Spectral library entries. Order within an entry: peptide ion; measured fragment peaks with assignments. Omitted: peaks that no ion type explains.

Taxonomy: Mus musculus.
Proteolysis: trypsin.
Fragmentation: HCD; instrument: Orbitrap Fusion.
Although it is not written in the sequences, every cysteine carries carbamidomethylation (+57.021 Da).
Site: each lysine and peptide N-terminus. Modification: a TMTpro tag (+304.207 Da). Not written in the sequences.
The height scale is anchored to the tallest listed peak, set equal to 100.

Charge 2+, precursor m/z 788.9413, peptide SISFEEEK
120.08 [38] = imm. F
305.22 [37] = tag ion
392.25 [47] = b1
451.32 [100] = y1
505.33 [13] = b2
580.36 [22] = y2
592.37 [18] = b3
709.40 [19] = y3
739.43 [32] = b4
838.45 [16] = y4
868.47 [37] = b5
985.53 [13] = y5
997.52 [39] = b6
1072.55 [28] = y6
1126.56 [20] = b7
Probability: 0.99

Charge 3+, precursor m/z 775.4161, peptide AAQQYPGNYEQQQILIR
101.07 [18] = imm. Q
136.08 [100] = imm. Y
175.12 [34] = y1
269.12 [20] = internal PGN
288.20 [12] = y2
305.21 [24] = tag ion
376.25 [30] = b1
401.29 [20] = y3
432.19 [17] = internal YPGN
447.29 [40] = b2
514.37 [12] = y4
575.35 [43] = b3
642.43 [12] = y5
675.41 [12] = a4
703.41 [89] = b4
838.47 [14] = a5
866.47 [36] = b5
898.55 [25] = y7
1027.59 [31] = y8
1190.66 [14] = y9
1304.70 [15] = y10
1361.73 [16] = y11
1458.77 [64] = y12
Probability: 0.99

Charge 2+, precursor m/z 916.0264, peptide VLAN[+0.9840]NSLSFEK
120.08 [23] = imm. F
305.22 [65] = tag ion
376.29 [47] = a1
404.28 [100] = b1
451.32 [99] = y1
517.37 [75] = b2
580.36 [30] = y2
588.41 [36] = b3
703.44 [49] = b4
814.47 [59] = y4
1128.64 [41] = y7
1243.65 [37] = y8
1427.79 [34] = y10
Probability: 0.99